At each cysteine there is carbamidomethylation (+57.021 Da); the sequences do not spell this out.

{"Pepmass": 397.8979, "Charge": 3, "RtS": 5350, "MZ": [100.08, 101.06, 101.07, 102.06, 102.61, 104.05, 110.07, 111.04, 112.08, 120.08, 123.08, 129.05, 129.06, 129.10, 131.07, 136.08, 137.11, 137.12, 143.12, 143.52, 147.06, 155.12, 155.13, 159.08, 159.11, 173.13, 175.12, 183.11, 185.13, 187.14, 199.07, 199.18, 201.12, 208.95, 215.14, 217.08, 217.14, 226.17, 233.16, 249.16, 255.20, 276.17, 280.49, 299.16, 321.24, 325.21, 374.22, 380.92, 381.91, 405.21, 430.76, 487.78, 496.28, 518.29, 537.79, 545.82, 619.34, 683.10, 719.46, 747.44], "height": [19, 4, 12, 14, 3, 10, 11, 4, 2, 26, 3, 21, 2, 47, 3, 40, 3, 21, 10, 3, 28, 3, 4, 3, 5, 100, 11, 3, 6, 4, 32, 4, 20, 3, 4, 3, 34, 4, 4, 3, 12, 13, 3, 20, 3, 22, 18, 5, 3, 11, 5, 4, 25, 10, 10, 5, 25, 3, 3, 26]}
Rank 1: TVMIKTIETR (99%)
Chemical formula: C51H94N14O16S; Precursor mass error: +2.2 ppm; Share of listed intensity explained: 39%; Bond coverage: 9 of 9; Source protein: Desmin (DES, P17661); Position in protein: 445-454
Ion assignments: 175.12: y1, 276.17: y2, 405.21: y3, 518.29: y4, 619.34: y5, 747.44: y6, 374.22: y6^2, 430.76: y7^2, 496.28: y8^2, 545.82: y9^2, 201.12: b2, 183.11: b2-18, 173.13: a2, 102.06: imm. E, 104.05: imm. M

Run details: Source species: Homo sapiens. The sample: material: prostate tissue (FFPE radical prostatectomy); extract: whole cell protein extract, SAX fractionated; method: Super-SILAC spike-in reference, Q Exactive. Peptides were produced with trypsin as the protease. How were the ions fragmented? By HCD.